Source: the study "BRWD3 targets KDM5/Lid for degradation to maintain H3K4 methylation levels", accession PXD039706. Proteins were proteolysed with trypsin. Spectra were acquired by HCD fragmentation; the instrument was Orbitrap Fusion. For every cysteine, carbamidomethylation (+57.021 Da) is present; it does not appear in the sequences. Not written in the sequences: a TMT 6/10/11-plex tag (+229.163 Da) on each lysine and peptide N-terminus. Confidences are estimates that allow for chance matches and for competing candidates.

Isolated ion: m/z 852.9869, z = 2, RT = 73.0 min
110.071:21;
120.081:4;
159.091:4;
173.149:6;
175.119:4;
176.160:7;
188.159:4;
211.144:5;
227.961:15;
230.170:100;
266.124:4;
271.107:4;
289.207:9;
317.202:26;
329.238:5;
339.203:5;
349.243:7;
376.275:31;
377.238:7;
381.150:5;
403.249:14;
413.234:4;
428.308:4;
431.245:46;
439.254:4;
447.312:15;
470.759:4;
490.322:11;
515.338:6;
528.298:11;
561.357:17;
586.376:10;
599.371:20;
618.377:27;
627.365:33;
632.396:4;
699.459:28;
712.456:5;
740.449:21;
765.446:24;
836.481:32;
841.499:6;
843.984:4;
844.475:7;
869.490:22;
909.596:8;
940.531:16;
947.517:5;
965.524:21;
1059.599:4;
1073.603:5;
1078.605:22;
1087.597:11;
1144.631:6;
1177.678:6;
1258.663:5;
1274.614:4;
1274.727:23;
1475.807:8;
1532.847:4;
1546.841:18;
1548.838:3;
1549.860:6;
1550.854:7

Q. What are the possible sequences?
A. SNPVLEAFGNAK
Est. probability: 99%
Other contenders: none close

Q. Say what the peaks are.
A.
| m/z | ion |
|---|---|
| 376.275 | y1 |
| 447.312 | y2 |
| 561.357 | y3 |
| 618.377 | y4 |
| 765.446 | y5 |
| 836.481 | y6 |
| 965.524 | y7 |
| 1078.605 | y8 |
| 1177.678 | y9 |
| 1274.727 | y10 |
| 317.202 | b1 |
| 431.245 | b2 |
| 528.298 | b3 |
| 627.365 | b4 |
| 740.449 | b5 |
| 869.490 | b6 |
| 940.531 | b7 |
| 1087.597 | b8 |
| 1258.663 | b10 |
| 947.517 | y7-18 |
| 413.234 | b2-18 |
| 289.207 | a1 |
| 403.249 | a2 |
| 599.371 | a4 |
| 712.456 | a5 |
| 841.499 | a6 |
| 1059.599 | a8 |
| 843.984 | precursor-18^2 |
| 844.475 | precursor-17^2 |
| 439.254 | int. PVLE |
| 120.081 | imm. F |
| 230.170 | whole tag |